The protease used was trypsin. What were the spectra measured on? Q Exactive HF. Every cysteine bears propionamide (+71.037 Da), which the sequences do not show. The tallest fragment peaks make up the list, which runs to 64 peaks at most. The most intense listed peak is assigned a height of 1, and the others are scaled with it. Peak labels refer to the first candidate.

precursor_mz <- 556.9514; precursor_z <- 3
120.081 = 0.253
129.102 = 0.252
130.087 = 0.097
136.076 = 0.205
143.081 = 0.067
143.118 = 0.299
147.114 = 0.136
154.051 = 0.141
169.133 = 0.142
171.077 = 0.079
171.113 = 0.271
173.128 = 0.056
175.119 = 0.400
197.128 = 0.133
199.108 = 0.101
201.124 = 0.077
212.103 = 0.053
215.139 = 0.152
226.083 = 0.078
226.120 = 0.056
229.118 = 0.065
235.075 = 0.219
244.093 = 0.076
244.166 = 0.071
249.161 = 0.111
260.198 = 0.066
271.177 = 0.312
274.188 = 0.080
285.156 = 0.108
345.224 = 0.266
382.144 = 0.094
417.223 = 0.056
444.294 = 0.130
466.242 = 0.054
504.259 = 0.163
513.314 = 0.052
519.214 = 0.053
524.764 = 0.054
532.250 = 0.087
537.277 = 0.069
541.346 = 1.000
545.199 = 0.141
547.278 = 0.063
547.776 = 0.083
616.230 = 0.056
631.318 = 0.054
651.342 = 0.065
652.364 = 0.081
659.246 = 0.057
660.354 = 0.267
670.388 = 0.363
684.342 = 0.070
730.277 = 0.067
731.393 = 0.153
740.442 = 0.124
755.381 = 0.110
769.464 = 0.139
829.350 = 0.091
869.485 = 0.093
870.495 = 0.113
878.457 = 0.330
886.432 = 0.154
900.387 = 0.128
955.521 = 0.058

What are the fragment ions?
y1: 175.119
y2: 274.188
y3: 345.224
y4: 444.294
y5: 541.346
y5^2: 271.177
y6: 670.388
y7: 769.464
y9: 955.521
b2: 171.113
b3: 285.156
b8: 829.350
b9: 900.387
y13-NH3^2: 684.342
a2: 143.118
PV-CO internal: 169.133
PV internal: 197.128
PT internal: 199.108
VE-CO internal: 201.124
NP internal: 212.103
VE internal: 229.118
PTGCD internal: 545.199

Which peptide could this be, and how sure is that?
AVNPTGCDAVEPVAVR
Match confidence: firm, 99%
Next best: -
Probably mixed in: SM(ox)FAGVPTMR (2+, m/z 556.76): b2 235.075, b3 382.144, y4 504.259, y6 660.354, y8 878.457